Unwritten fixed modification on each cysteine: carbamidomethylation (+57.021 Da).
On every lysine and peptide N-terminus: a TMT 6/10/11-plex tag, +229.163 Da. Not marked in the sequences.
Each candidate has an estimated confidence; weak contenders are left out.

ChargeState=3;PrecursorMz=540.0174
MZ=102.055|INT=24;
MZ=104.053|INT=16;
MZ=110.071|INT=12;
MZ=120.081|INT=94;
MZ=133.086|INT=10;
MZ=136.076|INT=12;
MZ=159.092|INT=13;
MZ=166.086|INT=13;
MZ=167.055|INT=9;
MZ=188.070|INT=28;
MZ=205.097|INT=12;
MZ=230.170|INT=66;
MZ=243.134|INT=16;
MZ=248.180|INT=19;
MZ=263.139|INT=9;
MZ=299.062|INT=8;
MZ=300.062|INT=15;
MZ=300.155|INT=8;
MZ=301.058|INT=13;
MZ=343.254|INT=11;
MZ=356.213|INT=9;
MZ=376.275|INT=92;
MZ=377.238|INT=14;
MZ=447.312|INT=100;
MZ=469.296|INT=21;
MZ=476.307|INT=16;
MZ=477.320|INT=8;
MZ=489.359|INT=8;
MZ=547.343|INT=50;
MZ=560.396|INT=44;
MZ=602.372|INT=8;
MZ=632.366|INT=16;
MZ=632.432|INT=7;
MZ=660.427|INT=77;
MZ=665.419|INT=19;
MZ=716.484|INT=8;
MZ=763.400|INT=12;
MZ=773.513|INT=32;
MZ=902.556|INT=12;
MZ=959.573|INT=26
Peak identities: 447.31 [y2], 120.08 [Imm-F], 376.28 [y1], 660.43 [b4], 230.17 [intact tag], 547.34 [b3], 560.40 [y3], 773.51 [b5], 959.57 [b7], 102.06 [Imm-E], 243.13 [int. LE], 476.31 [b2], 377.24 [b1], 902.56 [b6], 716.48 [y5], 300.16 [int. LEG], 632.43 [a4]
Candidate sequences:
  FVAILEGVLAK 99%
Chemical formula: C72[13C]8H134N14[15N]2O18 | Calculated monoisotopic mass: 1617.0271 Da | Matched intensity: 70% | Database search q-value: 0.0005 | Source protein: Ca2+-dependent activator protein for secretion b (cadpsb, A0A669BLW5) | Location: 1178-1188 | Organism: Oreochromis niloticus | Measured neutral mass: 1617.030 Da | Residues the ladder does not order: none

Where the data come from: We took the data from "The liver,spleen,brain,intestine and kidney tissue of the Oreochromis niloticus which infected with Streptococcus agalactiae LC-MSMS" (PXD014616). Species: Oreochromis niloticus niloticus. Recorded for this sample: fraction: 10. Proteolysis was carried out with trypsin. Precursors were fragmented using HCD; instrument: Q Exactive.